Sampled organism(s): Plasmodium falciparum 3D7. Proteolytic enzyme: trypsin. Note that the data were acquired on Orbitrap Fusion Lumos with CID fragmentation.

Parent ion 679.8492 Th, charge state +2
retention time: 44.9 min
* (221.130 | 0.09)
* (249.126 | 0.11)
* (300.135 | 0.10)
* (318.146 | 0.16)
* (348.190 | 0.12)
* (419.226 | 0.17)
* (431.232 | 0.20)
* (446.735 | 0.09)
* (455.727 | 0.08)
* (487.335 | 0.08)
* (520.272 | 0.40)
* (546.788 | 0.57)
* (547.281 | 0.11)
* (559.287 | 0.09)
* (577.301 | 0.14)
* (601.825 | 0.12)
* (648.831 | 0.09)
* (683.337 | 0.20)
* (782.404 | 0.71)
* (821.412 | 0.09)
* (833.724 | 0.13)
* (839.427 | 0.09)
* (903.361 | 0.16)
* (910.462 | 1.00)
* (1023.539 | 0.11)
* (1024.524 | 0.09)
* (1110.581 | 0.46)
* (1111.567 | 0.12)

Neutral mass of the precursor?
The neutral mass is 1357.684 Da, from (m/z − 1.00728) × 2.

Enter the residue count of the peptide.
It contains 12 residues.

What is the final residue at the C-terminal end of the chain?
The residue is lysine (K).

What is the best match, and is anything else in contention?
FTSIQVYTANSK
Chance of being right: 0.99

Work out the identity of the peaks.
348.19 [y3]; 419.23 [y4]; 520.27 [y5]; 683.34 [y6]; 782.40 [y7]; 910.46 [y8]; 455.73 [y8++]; 1023.54 [y9]; 1110.58 [y10]; 249.13 [b2]; 577.30 [b5]; 839.43 [b7]; 446.74 [y8-H2O++]; 546.79 [y10-H2O++]; 547.28 [y10-NH3++]; 318.15 [b3-H2O]; 431.23 [b4-H2O]; 559.29 [b5-H2O]; 821.41 [b7-H2O]; 221.13 [a2]